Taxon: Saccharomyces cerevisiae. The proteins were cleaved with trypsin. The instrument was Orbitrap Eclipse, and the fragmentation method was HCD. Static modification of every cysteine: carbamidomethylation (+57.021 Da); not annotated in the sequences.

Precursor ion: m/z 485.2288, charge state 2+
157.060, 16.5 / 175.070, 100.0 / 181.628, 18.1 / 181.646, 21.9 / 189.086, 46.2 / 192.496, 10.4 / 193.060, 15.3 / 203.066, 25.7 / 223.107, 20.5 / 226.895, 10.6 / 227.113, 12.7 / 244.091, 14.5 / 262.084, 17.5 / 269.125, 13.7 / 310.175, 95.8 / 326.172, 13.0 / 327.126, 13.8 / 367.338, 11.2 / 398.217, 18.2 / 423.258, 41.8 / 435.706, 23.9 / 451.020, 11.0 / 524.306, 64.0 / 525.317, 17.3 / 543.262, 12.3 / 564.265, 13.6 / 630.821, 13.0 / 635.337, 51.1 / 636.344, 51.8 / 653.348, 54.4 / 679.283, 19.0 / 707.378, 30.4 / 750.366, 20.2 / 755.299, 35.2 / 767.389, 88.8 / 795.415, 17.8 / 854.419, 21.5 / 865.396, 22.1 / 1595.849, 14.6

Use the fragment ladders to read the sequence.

Given a precursor m/z of 485.2288 and a charge of 2+, the neutral mass equals 968.443 Da.

y ions: C-terminus first, starting mass water plus a proton (19.018):
y2 310.175: +291.157 = possibly K + Y (order not shown)
y3 423.258: +113.083 = L/I
y4 524.306: +101.048 = T
y5 653.348: +129.042 = E
y6 767.389: +114.041 = N
y7 854.419: +87.030 = S
The gap from the last y ion to the whole peptide (MH+) is 115.03, which corresponds to D

That gives DSNETL[gap 291.157]; these steps do not settle the rest. I and L are not distinguished.

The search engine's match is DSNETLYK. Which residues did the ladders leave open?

YK weighs 291.158, for the gap of 291.157.
Its calculated mass is 968.445 Da, and the precursor gives 968.443.

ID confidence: almost certain
Labelled peaks: a2 175.070, b2 203.066, int NE 244.091, y2 310.175, y3 423.258, y4 524.306, y5-H2O 635.337, y5 653.348, y6-NH3 750.366, y6 767.389, y7 854.419